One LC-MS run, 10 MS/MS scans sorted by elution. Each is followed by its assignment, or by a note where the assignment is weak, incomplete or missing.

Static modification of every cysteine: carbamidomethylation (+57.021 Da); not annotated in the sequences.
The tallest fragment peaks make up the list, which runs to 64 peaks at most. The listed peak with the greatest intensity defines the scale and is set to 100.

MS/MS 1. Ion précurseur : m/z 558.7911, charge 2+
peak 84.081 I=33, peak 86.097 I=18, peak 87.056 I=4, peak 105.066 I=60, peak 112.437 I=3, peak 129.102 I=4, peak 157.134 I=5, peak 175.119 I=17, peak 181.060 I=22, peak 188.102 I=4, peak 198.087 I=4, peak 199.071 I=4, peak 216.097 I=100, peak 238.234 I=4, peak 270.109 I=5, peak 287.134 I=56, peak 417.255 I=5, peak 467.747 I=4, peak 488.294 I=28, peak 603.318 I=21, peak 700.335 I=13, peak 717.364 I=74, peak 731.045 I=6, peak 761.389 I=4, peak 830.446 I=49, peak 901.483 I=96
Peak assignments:
  86.097 imm L/I
  87.056 imm N
  175.119 y1
  188.102 a2
  198.087 b2-H2O
  199.071 b2-NH3
  216.097 b2
  270.109 b3-NH3
  287.134 b3
  417.255 y2
  488.294 y3
  603.318 y4
  717.364 y5
  830.446 y6
  901.483 y7
Best match: SQALNDAK(gg)R
Conf.: 0.99
PTMs: a diglycine remnant of ubiquitin on K8; Error: -0.6 ppm; Intensity explained: 75%; Organism: Mus musculus; Peptide ends: one end was not made by the enzyme

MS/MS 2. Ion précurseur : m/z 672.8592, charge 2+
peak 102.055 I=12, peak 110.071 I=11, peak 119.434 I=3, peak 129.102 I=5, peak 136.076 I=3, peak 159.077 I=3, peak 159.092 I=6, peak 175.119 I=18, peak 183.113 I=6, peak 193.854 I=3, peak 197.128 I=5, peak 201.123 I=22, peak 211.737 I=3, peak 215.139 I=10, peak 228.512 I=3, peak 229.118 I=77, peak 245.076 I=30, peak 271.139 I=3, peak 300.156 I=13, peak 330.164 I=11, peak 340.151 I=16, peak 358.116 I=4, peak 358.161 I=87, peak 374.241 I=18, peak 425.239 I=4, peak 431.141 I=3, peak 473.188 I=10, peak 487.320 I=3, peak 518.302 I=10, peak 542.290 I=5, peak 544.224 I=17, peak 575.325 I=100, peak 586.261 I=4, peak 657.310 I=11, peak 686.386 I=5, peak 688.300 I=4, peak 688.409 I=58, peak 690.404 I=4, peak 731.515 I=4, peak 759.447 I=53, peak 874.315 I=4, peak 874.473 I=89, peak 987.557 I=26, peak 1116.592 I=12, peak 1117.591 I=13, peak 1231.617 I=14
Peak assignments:
  102.055 imm E
  159.077 GT internal
  175.119 y1
  201.123 a2
  229.118 b2
  245.076 DE internal
  300.156 LDA internal
  330.164 a3
  340.151 b3-H2O
  358.161 b3
  473.188 DELD internal
  518.302 y3
  575.325 y4
  657.310 b6
  688.409 y5
  759.447 y6
  874.473 y7
  987.557 y8
  1116.592 y9
  1117.591 y9 13C
  1231.617 y10
Best match: IDELDAIGTK(gg)R
Conf.: 0.70
Competing matches: IDEIDAIGTK(gg)R, probability 0.30
I/L variants: identical fragment masses.

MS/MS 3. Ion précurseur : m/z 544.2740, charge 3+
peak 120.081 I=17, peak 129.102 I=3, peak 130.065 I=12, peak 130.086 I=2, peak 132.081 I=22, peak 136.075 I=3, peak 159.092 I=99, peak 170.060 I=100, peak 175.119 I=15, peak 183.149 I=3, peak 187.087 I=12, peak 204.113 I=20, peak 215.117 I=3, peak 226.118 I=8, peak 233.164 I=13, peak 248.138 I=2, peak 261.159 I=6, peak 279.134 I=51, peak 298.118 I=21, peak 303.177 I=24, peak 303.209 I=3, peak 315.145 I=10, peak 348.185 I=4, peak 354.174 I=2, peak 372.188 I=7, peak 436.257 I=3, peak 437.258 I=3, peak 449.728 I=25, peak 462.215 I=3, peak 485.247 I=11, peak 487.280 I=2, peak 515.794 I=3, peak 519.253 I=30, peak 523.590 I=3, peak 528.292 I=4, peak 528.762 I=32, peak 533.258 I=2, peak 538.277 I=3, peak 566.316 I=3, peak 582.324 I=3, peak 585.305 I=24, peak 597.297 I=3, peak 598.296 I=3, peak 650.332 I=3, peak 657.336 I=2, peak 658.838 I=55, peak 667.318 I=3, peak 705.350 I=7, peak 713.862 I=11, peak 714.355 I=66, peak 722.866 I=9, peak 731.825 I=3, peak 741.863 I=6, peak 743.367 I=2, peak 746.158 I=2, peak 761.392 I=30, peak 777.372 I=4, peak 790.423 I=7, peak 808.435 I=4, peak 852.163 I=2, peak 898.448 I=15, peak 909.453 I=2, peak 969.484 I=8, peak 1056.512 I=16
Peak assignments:
  120.081 imm F
  159.092 imm W
  175.119 y1
  233.164 FL-CO internal
  261.159 FL internal
  298.118 b2-NH3
  303.177 y2
  315.145 b2
  449.728 y6++
  462.215 b3
  485.247 y7++
  519.253 y4
  528.762 y8++
  538.277 precursor-H2O+++
  585.305 y9++
  650.332 y10-NH3++
  658.838 y10++
  713.862 y11-H2O++
  714.355 y11-NH3++
  722.866 y11++
  761.392 y5
  898.448 y6
  969.484 y7
  1056.512 y8
Best match: WQFLSAHK(gg)SEQR
Conf.: 0.99
PTMs: a diglycine remnant of ubiquitin on K8; Error: -0.6 ppm; Intensity explained: 62%; Peptide ends: one end was not made by the enzyme

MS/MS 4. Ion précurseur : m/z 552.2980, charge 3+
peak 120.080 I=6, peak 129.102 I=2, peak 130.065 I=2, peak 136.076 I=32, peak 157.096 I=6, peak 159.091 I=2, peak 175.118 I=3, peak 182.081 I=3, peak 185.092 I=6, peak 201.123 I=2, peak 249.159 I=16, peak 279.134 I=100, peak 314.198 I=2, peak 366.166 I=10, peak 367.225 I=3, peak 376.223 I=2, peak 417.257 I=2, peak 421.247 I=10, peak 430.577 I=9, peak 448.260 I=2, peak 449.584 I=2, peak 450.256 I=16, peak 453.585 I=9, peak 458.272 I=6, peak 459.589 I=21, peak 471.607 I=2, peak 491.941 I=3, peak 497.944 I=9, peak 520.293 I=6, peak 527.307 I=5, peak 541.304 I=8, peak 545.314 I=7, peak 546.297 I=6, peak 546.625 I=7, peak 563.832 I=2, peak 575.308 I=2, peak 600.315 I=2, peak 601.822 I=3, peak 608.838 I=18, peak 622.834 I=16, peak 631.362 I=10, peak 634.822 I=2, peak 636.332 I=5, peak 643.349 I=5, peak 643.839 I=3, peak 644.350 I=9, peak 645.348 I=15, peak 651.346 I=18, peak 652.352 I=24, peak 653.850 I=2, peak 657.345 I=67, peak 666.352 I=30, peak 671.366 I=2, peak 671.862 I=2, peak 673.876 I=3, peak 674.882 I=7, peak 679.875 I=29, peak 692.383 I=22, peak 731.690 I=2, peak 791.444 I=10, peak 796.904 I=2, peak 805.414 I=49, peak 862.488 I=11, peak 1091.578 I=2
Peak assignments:
  120.080 imm F
  136.076 imm Y
  175.118 y1
  249.159 a2
  417.257 y2
  545.314 y3
  546.297 y8++
  692.383 y4
  791.444 y5
  862.488 y6
  1091.578 y8
Best match: LYQSATQAVFQK(gg)R with an M+1 precursor
Conf.: 0.80

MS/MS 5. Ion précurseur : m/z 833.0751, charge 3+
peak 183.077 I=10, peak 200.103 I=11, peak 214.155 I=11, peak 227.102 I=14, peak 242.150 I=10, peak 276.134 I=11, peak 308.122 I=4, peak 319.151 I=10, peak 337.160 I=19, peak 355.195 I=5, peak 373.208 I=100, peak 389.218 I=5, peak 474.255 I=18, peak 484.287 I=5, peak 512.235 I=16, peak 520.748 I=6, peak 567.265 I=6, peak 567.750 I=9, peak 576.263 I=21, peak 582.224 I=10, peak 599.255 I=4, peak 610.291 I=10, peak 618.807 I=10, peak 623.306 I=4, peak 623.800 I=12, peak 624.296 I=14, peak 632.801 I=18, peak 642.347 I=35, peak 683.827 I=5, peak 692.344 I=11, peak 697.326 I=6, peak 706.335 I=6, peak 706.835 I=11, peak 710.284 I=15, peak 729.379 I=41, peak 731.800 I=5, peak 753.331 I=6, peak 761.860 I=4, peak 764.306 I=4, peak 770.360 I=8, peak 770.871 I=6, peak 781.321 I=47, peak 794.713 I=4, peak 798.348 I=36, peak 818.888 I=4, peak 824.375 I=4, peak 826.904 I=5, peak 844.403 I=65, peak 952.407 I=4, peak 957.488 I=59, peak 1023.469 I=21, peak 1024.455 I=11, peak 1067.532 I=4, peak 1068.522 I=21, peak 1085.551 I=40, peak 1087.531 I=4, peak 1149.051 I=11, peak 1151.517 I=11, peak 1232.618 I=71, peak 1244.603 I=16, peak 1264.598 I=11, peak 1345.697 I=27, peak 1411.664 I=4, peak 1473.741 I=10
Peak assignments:
  183.077 b2-NH3
  200.103 b2
  214.155 QL-CO internal
  227.102 PE internal
  242.150 QL internal
  276.134 FQ internal
  319.151 b3-H2O
  337.160 b3
  355.195 y3-H2O
  373.208 y3
  389.218 QLF internal
  474.255 y4
  484.287 K(gg)QL internal
  512.235 b9++
  567.265 b10-H2O++
  567.750 b10-NH3++
  576.263 b10++
  623.800 b11-H2O++
  624.296 b11-NH3++
  632.801 b11++
  642.347 y6
  697.326 b12-H2O++
  706.335 b12++
  706.835 b12++ 13C
  710.284 b7
  729.379 y7
  753.331 a8
  761.860 b13-NH3++
  764.306 b8-NH3
  770.360 b13++
  781.321 b8
  826.904 b14++
  844.403 y8
  957.488 y9
  1023.469 b9
  1067.532 y10-H2O
  1068.522 y10-NH3
  1085.551 y10
  1149.051 y20++
  1151.517 b10
  1232.618 y11
  1264.598 b11
  1345.697 y12
  1411.664 b12
  1473.741 y13
Best match: AQHGDSNAK(gg)QLFQLDSPATPEK with an M+1 precursor
Conf.: 0.99
PTMs: a diglycine remnant of ubiquitin on K9; Intensity explained: 85%; Organism: Mus musculus

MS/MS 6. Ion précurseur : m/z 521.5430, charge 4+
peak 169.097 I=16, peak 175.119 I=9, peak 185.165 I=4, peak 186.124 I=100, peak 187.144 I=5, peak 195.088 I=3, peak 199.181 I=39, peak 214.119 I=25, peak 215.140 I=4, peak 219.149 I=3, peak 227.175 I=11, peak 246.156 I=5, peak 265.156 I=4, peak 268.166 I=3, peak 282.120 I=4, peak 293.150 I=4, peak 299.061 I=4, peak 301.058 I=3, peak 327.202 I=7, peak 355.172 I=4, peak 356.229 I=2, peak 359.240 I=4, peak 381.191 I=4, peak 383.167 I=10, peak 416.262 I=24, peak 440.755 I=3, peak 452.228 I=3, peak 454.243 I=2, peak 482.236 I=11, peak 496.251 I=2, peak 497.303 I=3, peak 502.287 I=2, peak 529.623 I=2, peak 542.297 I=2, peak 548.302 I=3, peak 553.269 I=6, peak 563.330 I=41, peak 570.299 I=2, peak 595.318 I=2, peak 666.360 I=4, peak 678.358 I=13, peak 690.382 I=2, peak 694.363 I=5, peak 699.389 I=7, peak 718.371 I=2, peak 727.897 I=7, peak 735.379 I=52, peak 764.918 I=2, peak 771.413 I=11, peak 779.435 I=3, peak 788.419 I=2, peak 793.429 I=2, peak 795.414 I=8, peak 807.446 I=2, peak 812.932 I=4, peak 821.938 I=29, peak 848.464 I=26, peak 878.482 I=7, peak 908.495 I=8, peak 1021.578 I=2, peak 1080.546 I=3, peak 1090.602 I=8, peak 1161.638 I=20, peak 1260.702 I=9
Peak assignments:
  175.119 y1
  186.124 a2
  187.144 LT-CO internal
  195.088 GH internal
  199.181 LL-CO internal
  214.119 b2
  215.140 LT internal
  227.175 LL internal
  246.156 y2
  282.120 SGH internal
  327.202 b3
  356.229 K(gg)I internal
  359.240 y3
  381.191 SGHV internal
  383.167 TSGH internal
  416.262 y4
  563.330 y5
  678.358 y6
  690.382 y12-H2O++
  699.389 y12++
  727.897 y13++
  735.379 y7
  771.413 y14++
  812.932 y15-H2O++
  821.938 y15++
  848.464 y8
  878.482 y16++
  1090.602 y9
  1161.638 y10
  1260.702 y11
Best match: NVLLTSGHVAK(gg)IGDFGLAR with an M+1 precursor
Conf.: 0.99
PTMs: a diglycine remnant of ubiquitin on K11; Intensity explained: 79%; Organism: Mus musculus

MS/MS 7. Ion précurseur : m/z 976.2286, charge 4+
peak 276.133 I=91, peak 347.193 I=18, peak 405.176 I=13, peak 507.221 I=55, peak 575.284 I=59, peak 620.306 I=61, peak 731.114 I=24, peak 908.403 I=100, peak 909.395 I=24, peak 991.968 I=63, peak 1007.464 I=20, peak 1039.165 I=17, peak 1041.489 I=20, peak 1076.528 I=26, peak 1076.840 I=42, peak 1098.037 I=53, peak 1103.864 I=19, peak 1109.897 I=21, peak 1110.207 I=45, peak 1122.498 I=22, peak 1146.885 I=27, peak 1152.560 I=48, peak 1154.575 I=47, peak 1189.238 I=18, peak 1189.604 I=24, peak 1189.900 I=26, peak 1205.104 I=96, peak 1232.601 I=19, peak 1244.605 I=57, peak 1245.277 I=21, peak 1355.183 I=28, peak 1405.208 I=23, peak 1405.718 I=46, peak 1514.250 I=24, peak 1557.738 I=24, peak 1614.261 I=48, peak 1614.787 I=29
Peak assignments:
  276.133 FQ internal
  347.193 y3
  405.176 FQE internal
  507.221 y4
  575.284 b5
  620.306 y5
  908.403 y7
  991.968 y16++
  1007.464 y8
  1041.489 y17++
  1076.528 y27+++
  1098.037 y18++
  1122.498 y9
  1152.560 y29+++
  1154.575 y19++
  1205.104 y20++
  1405.208 y23++
  1405.718 y23++ 13C
  1614.261 y27++
Best match: VAFQEVNSGCTGK(gg)TLLVRPYITTEDVCQLCAEK with an M+1 precursor
Conf.: 0.85
PTMs: a diglycine remnant of ubiquitin on K13; Intensity explained: 65%; Organism: Mus musculus

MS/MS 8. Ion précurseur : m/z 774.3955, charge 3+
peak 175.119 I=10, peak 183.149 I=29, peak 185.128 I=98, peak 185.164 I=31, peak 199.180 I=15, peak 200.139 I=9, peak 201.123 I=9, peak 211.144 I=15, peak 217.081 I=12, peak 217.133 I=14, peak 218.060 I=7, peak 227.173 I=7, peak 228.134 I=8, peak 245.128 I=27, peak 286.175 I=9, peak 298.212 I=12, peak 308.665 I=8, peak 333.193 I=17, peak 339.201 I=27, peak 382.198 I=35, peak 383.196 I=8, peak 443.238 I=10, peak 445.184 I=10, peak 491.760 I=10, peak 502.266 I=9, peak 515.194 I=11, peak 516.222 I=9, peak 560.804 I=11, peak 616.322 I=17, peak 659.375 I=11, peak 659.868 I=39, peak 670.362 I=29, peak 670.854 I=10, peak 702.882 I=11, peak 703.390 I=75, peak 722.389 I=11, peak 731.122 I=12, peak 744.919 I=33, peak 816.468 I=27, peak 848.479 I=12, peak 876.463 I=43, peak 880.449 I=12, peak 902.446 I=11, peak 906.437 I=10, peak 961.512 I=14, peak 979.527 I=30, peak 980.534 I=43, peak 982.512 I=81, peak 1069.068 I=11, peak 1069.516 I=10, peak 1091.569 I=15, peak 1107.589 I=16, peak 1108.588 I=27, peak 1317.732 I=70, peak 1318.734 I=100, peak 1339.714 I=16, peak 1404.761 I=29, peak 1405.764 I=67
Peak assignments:
  185.128 b2
  286.175 b3
  333.193 y2
  339.201 PLQ internal
  383.196 b4-H2O
  443.238 y3-H2O
  445.184 GCNL internal
  502.266 PLQY internal
  659.375 y9++
  670.362 IK(gg)QW internal
  702.882 y10++
  703.390 y4
  816.468 y5
  979.527 y6
  980.534 y6 13C
  1107.589 y7
  1108.588 y7 13C
  1317.732 y9
  1318.734 y9 13C
  1404.761 y10
  1405.764 y10 13C
Best match: ALTDAGCNLSPLQYIK(gg)QWK with an M+1 precursor
Conf.: 0.95
PTMs: a diglycine remnant of ubiquitin on K16; Intensity explained: 53%; Organism: Mus musculus

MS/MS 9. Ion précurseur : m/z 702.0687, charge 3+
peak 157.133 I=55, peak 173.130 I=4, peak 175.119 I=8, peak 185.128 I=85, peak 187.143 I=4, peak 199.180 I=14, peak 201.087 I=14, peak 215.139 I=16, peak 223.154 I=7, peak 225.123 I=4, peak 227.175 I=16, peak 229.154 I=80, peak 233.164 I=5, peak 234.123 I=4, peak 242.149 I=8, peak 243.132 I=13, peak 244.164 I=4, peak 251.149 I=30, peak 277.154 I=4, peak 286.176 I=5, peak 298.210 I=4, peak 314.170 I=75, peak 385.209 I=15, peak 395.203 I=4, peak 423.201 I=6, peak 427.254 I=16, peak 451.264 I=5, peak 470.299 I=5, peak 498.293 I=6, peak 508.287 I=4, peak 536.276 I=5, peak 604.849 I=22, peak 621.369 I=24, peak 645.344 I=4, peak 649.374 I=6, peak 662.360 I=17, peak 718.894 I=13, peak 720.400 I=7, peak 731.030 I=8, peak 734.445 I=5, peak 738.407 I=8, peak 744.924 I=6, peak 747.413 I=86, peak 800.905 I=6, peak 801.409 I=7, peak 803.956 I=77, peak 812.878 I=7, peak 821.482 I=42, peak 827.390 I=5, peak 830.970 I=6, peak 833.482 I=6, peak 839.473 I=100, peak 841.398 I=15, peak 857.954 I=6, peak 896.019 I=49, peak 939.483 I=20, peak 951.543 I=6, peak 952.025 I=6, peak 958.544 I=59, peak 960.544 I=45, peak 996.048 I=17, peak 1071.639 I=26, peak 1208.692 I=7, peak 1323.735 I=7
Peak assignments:
  157.133 a2
  175.119 y1
  185.128 b2
  199.180 II-CO internal
  201.087 AE internal
  215.139 EL-CO internal
  223.154 HL-CO internal
  225.123 EL-H2O internal
  227.175 II internal
  242.149 ALG internal
  243.132 EL internal
  251.149 HL internal
  277.154 IY internal
  286.176 a3
  298.210 LAL internal
  314.170 b3
  385.209 AELA internal
  395.203 HSLG internal
  423.201 GLDH internal
  427.254 b4
  451.264 y3
  470.299 a5
  498.293 b5
  508.287 b10-H2O++
  604.849 y10++
  621.369 y5
  662.360 y11++
  718.894 y12++
  734.445 y6
  738.407 y13-H2O++
  747.413 y13++
  803.956 y14++
  821.482 y7
  830.970 y15-NH3++
  839.473 y15++
  896.019 y16++
  951.543 y17-H2O++
  952.025 y17-NH3++
  958.544 y8
  960.544 y17++
  996.048 y18++
  1071.639 y9
  1208.692 y10
  1323.735 y11
Best match: LAELALGLDHLHSLGIIYR
Conf.: 0.99
PTMs: none; Error: +0.1 ppm; Intensity explained: 83%; Organism: Mus musculus; Peptide ends: one end was not made by the enzyme

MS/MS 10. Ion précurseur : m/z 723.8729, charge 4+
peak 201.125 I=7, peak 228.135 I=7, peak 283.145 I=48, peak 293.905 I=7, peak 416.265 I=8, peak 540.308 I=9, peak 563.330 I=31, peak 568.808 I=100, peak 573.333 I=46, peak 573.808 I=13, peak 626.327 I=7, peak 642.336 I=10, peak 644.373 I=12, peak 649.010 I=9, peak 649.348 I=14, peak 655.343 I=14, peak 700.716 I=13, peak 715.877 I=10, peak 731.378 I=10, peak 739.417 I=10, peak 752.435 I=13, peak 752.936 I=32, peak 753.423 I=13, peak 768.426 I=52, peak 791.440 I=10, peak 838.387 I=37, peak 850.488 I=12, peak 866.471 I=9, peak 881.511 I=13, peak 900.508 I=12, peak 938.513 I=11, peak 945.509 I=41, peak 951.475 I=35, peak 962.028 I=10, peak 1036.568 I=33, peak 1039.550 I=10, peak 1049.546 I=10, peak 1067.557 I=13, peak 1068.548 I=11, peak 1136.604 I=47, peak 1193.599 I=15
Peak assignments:
  201.125 a2
  416.265 y4
  563.330 y5
  655.343 b6
  768.426 b7
  838.387 y7
  881.511 b8
  951.475 y8
  1193.599 y9
Best match: DLKPSNLLLNTTCDLK(gg)ICDFGLAR with an M+1 precursor
Conf.: 0.70
Competing matches: DLKPSNLLLN(deam)TTCDLK(gg)ICDFGLAR, probability 0.10; DLKPSNLLINTTCDLK(gg)ICDFGLAR with an M+1 precursor, probability 0.05

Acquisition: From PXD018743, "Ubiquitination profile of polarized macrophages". Organism of origin: Mus musculus. Urea lysis, DTT reduction, iodoacetamide alkylation, trypsin digestion, C18 desalting, K-ε-GG antibody enrichment (PTMScan); nanoLC on 30 cm C18 column, Q Exactive Plus data-dependent top 10, positive mode. Experimental condition: material: macrophages; treatment: lipopolysaccharide; extract: K-ε-GG ubiquitin remnant peptide enrichment. The protein sample was treated with trypsin for digestion. Fragmentation type: HCD.